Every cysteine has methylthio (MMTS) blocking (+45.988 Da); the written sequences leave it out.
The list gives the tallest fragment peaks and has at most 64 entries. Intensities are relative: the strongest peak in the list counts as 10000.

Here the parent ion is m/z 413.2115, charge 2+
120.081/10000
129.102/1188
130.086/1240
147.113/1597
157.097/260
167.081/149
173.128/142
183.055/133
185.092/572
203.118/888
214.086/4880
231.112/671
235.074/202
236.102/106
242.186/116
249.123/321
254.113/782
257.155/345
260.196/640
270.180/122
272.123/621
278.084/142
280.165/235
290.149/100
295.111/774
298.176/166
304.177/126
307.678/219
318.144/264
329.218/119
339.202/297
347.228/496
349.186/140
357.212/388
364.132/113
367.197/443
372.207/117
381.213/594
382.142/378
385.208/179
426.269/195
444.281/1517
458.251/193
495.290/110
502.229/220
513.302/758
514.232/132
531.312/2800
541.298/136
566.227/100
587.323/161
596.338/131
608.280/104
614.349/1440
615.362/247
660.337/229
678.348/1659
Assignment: FM(+15.99)SPSIK 99%
Theoretical neutral mass: 824.4102 Da
Precursor error: -2.2 ppm
Share of listed intensity explained: 76%
Bond coverage: 6 of 6
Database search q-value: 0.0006
Observed mass: 824.408 Da
Order not fixed by the main ion series: none
Fragment assignments:
* 120.08 = immonium F
* 531.31 = y5
* 678.35 = y6
* 147.11 = y1
* 444.28 = y4
* 614.35 = y6-CH4SO
* 130.09 = y1-NH3
* 129.10 = y1-H2O
* 254.11 = internal SPS-H2O
* 295.11 = b2
* 513.30 = y5-H2O
* 231.11 = b2-CH4SO
* 260.20 = y2
* 272.12 = internal SPS
* 381.21 = p-CH4SO^2+
* 185.09 = internal SP
* 347.23 = y3
* 382.14 = b3
* 257.16 = y5-H2O^2+
* 318.14 = b3-CH4SO
* 157.10 = internal SP-CO
* 280.17 = internal PSI-H2O
* 660.34 = y6-H2O
* 502.23 = b5-CH4SO
* 235.07 = internal M(+15.99)S
* 426.27 = y4-H2O
* 385.21 = internal SPSI
* 298.18 = internal PSI
* 167.08 = internal SP-H2O
* 329.22 = y3-H2O
* 242.19 = y2-H2O
* 364.13 = b3-H2O
* 566.23 = b5

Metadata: Sample origin: Marchantia polymorpha. The sample was digested using trypsin. Instrument = Orbitrap Exploris 480; fragmentation = HCD.